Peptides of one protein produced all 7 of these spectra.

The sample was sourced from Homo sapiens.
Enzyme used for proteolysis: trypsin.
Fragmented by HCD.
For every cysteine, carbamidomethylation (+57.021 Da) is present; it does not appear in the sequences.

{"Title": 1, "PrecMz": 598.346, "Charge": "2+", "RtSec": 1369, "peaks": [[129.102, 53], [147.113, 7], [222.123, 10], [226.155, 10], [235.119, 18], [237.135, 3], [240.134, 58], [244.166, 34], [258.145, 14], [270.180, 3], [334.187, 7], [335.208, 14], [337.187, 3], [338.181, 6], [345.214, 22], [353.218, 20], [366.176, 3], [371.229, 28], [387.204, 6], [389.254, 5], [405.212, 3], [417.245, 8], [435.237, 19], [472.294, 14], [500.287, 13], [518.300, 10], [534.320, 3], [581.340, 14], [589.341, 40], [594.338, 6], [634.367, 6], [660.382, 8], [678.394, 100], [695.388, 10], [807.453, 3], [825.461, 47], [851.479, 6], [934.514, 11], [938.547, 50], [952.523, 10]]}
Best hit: EKLFPHVTPK, probability 99%
Peak annotations:
* 129.102 = y1-H2O
* 147.113 = y1
* 226.155 = y2-H2O
* 235.119 = PH internal
* 237.135 = HV internal
* 240.134 = b2-H2O
* 244.166 = y2
* 258.145 = b2
* 334.187 = PHV internal
* 338.181 = HVT internal
* 345.214 = y3
* 353.218 = b3-H2O
* 371.229 = b3
* 389.254 = KLF internal
* 435.237 = PHVT internal
* 500.287 = b4-H2O
* 518.300 = b4
* 581.340 = y5
* 589.341 = prec-H2O^2
* 660.382 = y6-H2O
* 678.394 = y6
* 807.453 = y7-H2O
* 825.461 = y7
* 851.479 = b7
* 934.514 = b8-H2O
* 938.547 = y8
* 952.523 = b8

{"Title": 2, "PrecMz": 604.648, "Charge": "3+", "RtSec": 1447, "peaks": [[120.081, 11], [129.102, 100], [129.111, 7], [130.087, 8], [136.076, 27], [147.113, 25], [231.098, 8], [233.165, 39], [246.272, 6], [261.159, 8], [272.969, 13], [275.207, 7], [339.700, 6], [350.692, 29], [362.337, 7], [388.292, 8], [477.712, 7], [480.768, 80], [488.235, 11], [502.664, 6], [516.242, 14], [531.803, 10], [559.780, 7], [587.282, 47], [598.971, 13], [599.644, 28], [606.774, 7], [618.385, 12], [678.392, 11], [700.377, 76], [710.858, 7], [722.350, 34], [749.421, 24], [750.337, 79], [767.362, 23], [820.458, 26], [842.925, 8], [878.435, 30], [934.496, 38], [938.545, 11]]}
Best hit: RTEEAYKNAMTELKK, probability 99%
Peak annotations:
* 129.102 = y1-H2O
* 130.087 = y1-NH3
* 136.076 = Imm-Y
* 147.113 = y1
* 231.098 = TE internal
* 275.207 = y2
* 388.292 = y3
* 488.235 = b8-NH3^2
* 516.242 = b4
* 531.803 = y9^2
* 587.282 = b5
* 598.971 = prec-NH3^3
* 618.385 = y5
* 722.350 = a6
* 749.421 = y6
* 750.337 = b6
* 820.458 = y7
* 878.435 = b7
* 934.496 = y8

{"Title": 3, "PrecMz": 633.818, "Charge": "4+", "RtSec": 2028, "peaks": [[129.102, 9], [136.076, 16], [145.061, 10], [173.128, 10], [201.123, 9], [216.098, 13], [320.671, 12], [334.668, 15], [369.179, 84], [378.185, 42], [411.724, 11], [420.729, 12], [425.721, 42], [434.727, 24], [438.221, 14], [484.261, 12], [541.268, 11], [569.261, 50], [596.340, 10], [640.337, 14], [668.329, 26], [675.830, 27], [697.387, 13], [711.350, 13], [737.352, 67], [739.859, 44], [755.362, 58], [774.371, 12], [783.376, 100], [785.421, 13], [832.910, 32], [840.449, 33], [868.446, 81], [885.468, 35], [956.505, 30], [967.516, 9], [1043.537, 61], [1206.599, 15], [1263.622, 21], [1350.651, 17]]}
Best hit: RHGSMVSLVSGASGYSATSTSSFKK, probability 99%
Peak annotations:
* 129.102 = y1-H2O
* 136.076 = Imm-Y
* 145.061 = GS internal
* 173.128 = SL-CO internal
* 201.123 = SL internal
* 216.098 = SGA internal
* 334.668 = b6^2
* 369.179 = b7-H2O^2
* 378.185 = b7^2
* 425.721 = b8-H2O^2
* 434.727 = b8^2
* 438.221 = b4
* 484.261 = b9^2
* 541.268 = a5
* 569.261 = b5
* 596.340 = y5
* 640.337 = a6
* 668.329 = b6
* 675.830 = y13^2
* 697.387 = y6
* 711.350 = y14^2
* 737.352 = b7-H2O
* 739.859 = y15^2
* 755.362 = b7
* 774.371 = y16-H2O^2
* 783.376 = y16^2
* 832.910 = y17^2
* 840.449 = a8
* 868.446 = b8
* 885.468 = y8
* 956.505 = y9
* 967.516 = b9
* 1043.537 = y10
* 1206.599 = y11
* 1263.622 = y12
* 1350.651 = y13

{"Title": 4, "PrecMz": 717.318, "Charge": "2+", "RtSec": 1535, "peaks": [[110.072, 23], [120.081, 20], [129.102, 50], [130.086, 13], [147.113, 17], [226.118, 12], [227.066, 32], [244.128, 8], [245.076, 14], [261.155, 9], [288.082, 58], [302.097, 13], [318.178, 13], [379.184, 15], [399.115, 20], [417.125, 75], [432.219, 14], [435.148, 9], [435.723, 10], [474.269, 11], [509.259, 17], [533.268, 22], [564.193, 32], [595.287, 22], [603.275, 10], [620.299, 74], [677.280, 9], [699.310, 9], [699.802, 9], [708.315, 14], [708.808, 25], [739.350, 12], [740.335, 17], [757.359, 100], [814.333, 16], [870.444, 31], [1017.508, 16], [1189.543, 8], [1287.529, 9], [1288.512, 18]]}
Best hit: (+42.01)-SDGDFLHSTNGNK, probability 99%
Peak annotations:
* 110.072 = Imm-H
* 120.081 = Imm-F
* 129.102 = y1-H2O
* 130.086 = y1-NH3
* 147.113 = y1
* 227.066 = b2-H2O
* 244.128 = y2-NH3
* 245.076 = b2
* 261.155 = y2
* 288.082 = DGD internal
* 302.097 = b3
* 318.178 = y3
* 379.184 = y7^2
* 399.115 = b4-H2O
* 417.125 = b4
* 432.219 = y4
* 435.148 = DGDF internal
* 435.723 = y8^2
* 509.259 = y9^2
* 533.268 = y5
* 564.193 = b5
* 595.287 = y11^2
* 603.275 = y6-NH3
* 620.299 = y6
* 677.280 = b6
* 708.315 = prec-H2O^2
* 708.808 = prec-NH3^2
* 739.350 = y7-H2O
* 740.335 = y7-NH3
* 757.359 = y7
* 814.333 = b7
* 870.444 = y8
* 1017.508 = y9
* 1189.543 = y11
* 1287.529 = b12

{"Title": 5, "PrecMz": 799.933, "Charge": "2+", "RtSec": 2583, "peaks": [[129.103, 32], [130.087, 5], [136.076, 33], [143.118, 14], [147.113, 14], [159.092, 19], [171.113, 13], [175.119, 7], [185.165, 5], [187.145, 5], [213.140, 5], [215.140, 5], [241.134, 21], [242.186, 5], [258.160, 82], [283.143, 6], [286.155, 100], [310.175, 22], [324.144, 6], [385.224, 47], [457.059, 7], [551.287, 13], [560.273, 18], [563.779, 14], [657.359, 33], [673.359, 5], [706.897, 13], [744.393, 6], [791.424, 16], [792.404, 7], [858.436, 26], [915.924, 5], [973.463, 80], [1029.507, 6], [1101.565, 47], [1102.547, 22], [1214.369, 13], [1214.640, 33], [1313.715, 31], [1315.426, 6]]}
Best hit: WVVLKN(+0.98)NALSYYK, probability 95%; or WVVLKNN(+0.98)ALSYYK, probability 5%
Localization is not certain.
Peak annotations under the best match:
* 129.103 = y1-H2O
* 130.087 = y1-NH3
* 136.076 = Imm-Y
* 147.113 = y1
* 159.092 = Imm-W
* 242.186 = LK internal
* 258.160 = a2
* 286.155 = b2
* 310.175 = y2
* 385.224 = b3
* 551.287 = y9^2
* 560.273 = y4
* 657.359 = y11^2
* 673.359 = y5
* 706.897 = y12^2
* 744.393 = y6
* 791.424 = prec-NH3^2
* 858.436 = y7
* 973.463 = y8
* 1101.565 = y9
* 1214.640 = y10
* 1313.715 = y11

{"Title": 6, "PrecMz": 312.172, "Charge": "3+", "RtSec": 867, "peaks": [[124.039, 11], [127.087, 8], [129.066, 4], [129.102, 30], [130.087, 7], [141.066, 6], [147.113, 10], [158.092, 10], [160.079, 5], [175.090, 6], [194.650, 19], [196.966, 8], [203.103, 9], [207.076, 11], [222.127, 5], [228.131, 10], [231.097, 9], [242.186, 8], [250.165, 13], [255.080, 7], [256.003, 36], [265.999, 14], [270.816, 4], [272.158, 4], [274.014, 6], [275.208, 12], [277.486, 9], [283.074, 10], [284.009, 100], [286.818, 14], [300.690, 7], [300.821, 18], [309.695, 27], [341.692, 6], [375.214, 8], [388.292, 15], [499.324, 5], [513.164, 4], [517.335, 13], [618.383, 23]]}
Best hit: NAMTELKK, probability 99%
Peak annotations:
* 129.102 = y1-H2O
* 130.087 = y1-NH3
* 147.113 = y1
* 158.092 = a2
* 194.650 = y3^2
* 250.165 = y4-H2O^2
* 275.208 = y2
* 300.690 = y5-H2O^2
* 309.695 = y5^2
* 375.214 = y6^2
* 388.292 = y3
* 499.324 = y4-H2O
* 517.335 = y4
* 618.383 = y5

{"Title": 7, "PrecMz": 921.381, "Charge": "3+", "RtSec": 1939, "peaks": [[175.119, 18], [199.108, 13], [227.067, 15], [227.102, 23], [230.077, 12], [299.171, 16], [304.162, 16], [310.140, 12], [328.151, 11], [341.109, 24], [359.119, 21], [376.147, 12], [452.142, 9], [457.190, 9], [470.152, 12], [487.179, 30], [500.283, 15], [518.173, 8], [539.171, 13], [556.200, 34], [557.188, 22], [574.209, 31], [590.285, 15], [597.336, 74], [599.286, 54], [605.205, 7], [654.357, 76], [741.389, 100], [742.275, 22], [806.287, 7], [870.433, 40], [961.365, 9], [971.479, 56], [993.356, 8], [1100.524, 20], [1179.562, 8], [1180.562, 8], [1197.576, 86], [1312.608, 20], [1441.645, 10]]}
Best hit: (+42.01)-SDNQSWNSSGSEEDPETESGPPVER, probability 99%
Peak annotations:
* 175.119 = y1
* 199.108 = PE-CO internal
* 227.067 = b2-H2O
* 227.102 = PE internal
* 230.077 = DN internal
* 299.171 = y5^2
* 304.162 = y2
* 310.140 = PET-H2O internal
* 328.151 = PET internal
* 341.109 = b3-H2O
* 359.119 = b3
* 457.190 = PETE internal
* 470.152 = b4-NH3
* 487.179 = b4
* 500.283 = y4
* 556.200 = b5-H2O
* 557.188 = b5-NH3
* 574.209 = b5
* 590.285 = y11-H2O^2
* 597.336 = y5
* 599.286 = y11^2
* 654.357 = y6
* 741.389 = y7
* 742.275 = b6-H2O
* 870.433 = y8
* 961.365 = b8
* 971.479 = y9
* 1100.524 = y10
* 1179.562 = y11-H2O
* 1180.562 = y11-H2O+i
* 1197.576 = y11
* 1312.608 = y12
* 1441.645 = y13

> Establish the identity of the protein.
Ceramide transfer protein (CERT1, Q9Y5P4).

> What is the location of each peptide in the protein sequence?
SDNQSWNSSGSEEDPETESGPPVER (2-26), WVVLKNNALSYYK (44-56), RHGSMVSLVSGASGYSATSTSSFKK (129-153), SDGDFLHSTNGNK (212-224), EKLFPHVTPK (225-234), RTEEAYKNAMTELKK (286-300), NAMTELKK (293-300).

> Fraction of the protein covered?
Together they cover 101 out of 624 residues (16%).